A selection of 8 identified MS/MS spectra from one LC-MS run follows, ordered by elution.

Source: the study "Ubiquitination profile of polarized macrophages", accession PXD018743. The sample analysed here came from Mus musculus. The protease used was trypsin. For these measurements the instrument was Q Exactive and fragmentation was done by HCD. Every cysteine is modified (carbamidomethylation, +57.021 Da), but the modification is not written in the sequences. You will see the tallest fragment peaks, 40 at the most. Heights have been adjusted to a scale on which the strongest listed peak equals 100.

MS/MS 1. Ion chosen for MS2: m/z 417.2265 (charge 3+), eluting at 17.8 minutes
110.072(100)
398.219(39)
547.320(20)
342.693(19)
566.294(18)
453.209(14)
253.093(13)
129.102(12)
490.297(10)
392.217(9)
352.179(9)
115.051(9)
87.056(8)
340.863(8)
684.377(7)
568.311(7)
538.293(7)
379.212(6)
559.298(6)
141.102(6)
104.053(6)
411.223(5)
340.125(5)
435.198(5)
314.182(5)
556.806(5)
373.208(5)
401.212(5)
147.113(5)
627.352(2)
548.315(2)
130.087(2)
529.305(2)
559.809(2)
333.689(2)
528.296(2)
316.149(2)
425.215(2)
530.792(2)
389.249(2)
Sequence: HDSLLHGTK[GG]K, probability 99%
Marked peaks: 110.072 [imm. H], 129.102 [y1-H2O], 130.087 [y1-NH3], 147.113 [y1], 253.093 [b2], 316.149 [internal DSL], 333.689 [y5-H2O(2+)], 340.125 [b3], 342.693 [y5(2+)], 352.179 [b6(2+)], 389.249 [y2], 401.212 [internal GTK[GG]], 411.223 [parent-H2O(3+)], 425.215 [a4], 435.198 [b4-H2O], 453.209 [b4], 490.297 [y3], 529.305 [y4-H2O], 547.320 [y4], 556.806 [y9(2+)], 566.294 [b5], 684.377 [y5]

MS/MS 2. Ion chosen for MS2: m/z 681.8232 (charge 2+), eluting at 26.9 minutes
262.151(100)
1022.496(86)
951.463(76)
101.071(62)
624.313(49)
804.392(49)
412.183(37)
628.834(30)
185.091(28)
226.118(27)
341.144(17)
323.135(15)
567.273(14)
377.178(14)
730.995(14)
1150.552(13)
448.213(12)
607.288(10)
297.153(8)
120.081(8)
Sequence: DPQAFNK[GG]ADSR, probability 99%
Marked peaks: 101.071 [imm. Q], 120.081 [imm. F], 185.091 [a2], 226.118 [internal PQ], 262.151 [y2], 297.153 [internal PQA], 323.135 [b3-H2O], 341.144 [b3], 377.178 [y3], 412.183 [b4], 448.213 [y4], 567.273 [y9-NH3(2+)], 624.313 [y10(2+)], 804.392 [y6], 951.463 [y7], 1022.496 [y8], 1150.552 [y9]

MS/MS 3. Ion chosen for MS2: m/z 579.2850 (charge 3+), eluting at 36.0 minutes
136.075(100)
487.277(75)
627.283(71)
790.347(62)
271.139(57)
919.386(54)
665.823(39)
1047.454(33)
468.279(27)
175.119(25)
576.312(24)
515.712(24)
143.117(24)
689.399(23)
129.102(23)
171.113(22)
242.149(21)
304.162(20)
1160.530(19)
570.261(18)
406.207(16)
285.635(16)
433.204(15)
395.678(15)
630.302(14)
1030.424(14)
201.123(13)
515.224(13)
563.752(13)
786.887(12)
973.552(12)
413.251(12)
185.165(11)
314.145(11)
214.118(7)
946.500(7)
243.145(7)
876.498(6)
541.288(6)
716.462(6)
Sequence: YK[GG]AVLQEYGHEER, probability 99%
Marked peaks: 136.075 [imm. Y], 143.117 [internal AV-CO], 171.113 [internal AV], 175.119 [y1], 242.149 [internal LQ], 285.635 [y4(2+)], 304.162 [y2], 314.145 [y5(2+)], 395.678 [y6(2+)], 406.207 [b2], 413.251 [internal K[GG]AV], 433.204 [y3], 515.224 [y8-H2O(2+)], 515.712 [y8-NH3(2+)], 570.261 [y4], 576.312 [b4], 627.283 [y5], 630.302 [y10(2+)], 665.823 [y11(2+)], 689.399 [b5], 786.887 [y12(2+)], 790.347 [y6], 919.386 [y7], 946.500 [b7], 1030.424 [y8-NH3], 1047.454 [y8], 1160.530 [y9]

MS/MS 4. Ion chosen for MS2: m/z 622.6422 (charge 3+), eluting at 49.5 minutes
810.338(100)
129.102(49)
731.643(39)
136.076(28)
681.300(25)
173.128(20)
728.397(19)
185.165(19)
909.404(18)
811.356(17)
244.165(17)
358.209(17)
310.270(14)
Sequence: DGLK[GG]TLNTVECYNPK, probability 90%
Marked peaks: 129.102 [y1-H2O], 136.076 [imm. Y], 244.165 [y2], 358.209 [y3], 681.300 [y5], 810.338 [y6], 909.404 [y7]

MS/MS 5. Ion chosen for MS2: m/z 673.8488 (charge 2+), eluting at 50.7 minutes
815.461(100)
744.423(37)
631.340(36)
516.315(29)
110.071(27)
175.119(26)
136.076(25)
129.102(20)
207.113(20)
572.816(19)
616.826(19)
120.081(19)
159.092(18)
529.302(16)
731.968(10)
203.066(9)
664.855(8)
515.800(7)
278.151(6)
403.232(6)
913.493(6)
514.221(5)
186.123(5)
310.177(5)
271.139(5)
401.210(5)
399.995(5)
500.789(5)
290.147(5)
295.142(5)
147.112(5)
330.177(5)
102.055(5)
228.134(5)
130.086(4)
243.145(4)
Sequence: SDSK[GG]ALDLLDR, probability 99%
Marked peaks: 175.119 [y1], 203.066 [b2], 290.147 [y2], 330.177 [internal SK[GG]], 403.232 [y3], 514.221 [b4-H2O], 516.315 [y4], 529.302 [y8(2+)], 572.816 [y9(2+)], 631.340 [y5], 664.855 [parent-H2O(2+)], 744.423 [y6], 815.461 [y7]

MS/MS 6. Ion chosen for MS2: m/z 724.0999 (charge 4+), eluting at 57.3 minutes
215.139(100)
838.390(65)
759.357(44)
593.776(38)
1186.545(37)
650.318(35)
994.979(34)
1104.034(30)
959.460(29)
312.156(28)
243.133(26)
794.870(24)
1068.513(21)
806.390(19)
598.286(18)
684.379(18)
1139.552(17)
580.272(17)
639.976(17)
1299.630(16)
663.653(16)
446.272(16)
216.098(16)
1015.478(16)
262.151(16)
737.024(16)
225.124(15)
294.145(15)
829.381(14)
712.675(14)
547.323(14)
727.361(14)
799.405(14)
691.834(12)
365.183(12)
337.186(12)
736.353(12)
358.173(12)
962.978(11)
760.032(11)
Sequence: ELSANTAAFAK[GG]SAAM[Oxidation]LGNSEDHTALSR, probability 99%
Marked peaks: 215.139 [a2], 216.098 [internal NT], 225.124 [b2-H2O], 243.133 [b2], 262.151 [y2], 312.156 [b3-H2O], 358.173 [internal ANTA], 446.272 [y4], 547.323 [y5], 593.776 [y11(2+)], 598.286 [b6-H2O], 639.976 [y17(3+)], 650.318 [y12(2+)], 663.653 [y18(3+)], 684.379 [y6], 691.834 [y26(4+)], 712.675 [y19(3+)], 736.353 [y20(3+)], 759.357 [y14(2+)], 760.032 [y21(3+)], 794.870 [y15(2+)], 799.405 [y7], 806.390 [y16-CH4SO(2+)], 829.381 [y16-H2O(2+)], 838.390 [y16(2+)], 959.460 [y17(2+)], 962.978 [y18-CH4SO(2+)], 994.979 [y18(2+)], 1015.478 [y9], 1068.513 [y19(2+)], 1104.034 [y20(2+)], 1139.552 [y21(2+)], 1186.545 [y11], 1299.630 [y12]

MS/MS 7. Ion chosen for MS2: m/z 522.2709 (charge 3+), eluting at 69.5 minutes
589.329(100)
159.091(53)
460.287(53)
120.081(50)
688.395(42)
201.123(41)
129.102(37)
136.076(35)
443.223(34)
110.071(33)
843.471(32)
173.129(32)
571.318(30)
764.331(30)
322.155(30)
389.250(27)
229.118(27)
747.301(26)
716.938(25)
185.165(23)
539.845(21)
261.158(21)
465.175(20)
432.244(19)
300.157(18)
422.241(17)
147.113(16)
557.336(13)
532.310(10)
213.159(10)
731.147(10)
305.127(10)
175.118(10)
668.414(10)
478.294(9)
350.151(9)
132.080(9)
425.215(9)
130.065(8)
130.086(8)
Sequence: WYDIADLVEAK[GG]K, probability 99%
Marked peaks: 129.102 [y1-H2O], 130.086 [y1-NH3], 136.076 [imm. Y], 147.113 [y1], 159.091 [imm. W], 185.165 [internal LV-CO], 201.123 [internal DI-CO], 213.159 [internal LV], 229.118 [internal DI], 300.157 [internal DIA], 322.155 [a2], 350.151 [b2], 389.250 [y2], 425.215 [internal EAK[GG]-H2O], 443.223 [internal EAK[GG]], 460.287 [y3], 465.175 [b3], 571.318 [y4-H2O], 589.329 [y4], 688.395 [y5], 764.331 [b6]

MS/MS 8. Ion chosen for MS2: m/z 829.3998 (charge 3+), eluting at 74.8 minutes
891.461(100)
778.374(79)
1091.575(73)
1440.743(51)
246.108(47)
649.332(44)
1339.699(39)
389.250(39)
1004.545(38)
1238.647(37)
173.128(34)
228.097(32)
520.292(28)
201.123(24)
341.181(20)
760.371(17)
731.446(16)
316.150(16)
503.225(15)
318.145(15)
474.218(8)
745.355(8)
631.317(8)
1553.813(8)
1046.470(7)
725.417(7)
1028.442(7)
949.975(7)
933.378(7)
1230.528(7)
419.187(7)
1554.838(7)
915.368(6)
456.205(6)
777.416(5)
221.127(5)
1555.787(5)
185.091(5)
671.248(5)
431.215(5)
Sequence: SASLDNGGCALTTFSILEEMK[GG]K, probability 99%
Marked peaks: 173.128 [internal SL-CO], 201.123 [internal SL], 228.097 [b3-H2O], 246.108 [b3], 316.150 [internal SLD], 341.181 [b4-H2O], 389.250 [y2], 456.205 [b5-H2O], 474.218 [b5], 503.225 [internal EMK[GG]], 520.292 [y3], 631.317 [y4-H2O], 649.332 [y4], 760.371 [y5-H2O], 777.416 [y12(2+)], 778.374 [y5], 891.461 [y6], 915.368 [b10-H2O], 933.378 [b10], 949.975 [y16(2+)], 1004.545 [y7], 1028.442 [b11-H2O], 1046.470 [b11], 1091.575 [y8], 1230.528 [b13-H2O], 1238.647 [y9], 1339.699 [y10], 1440.743 [y11], 1553.813 [y12]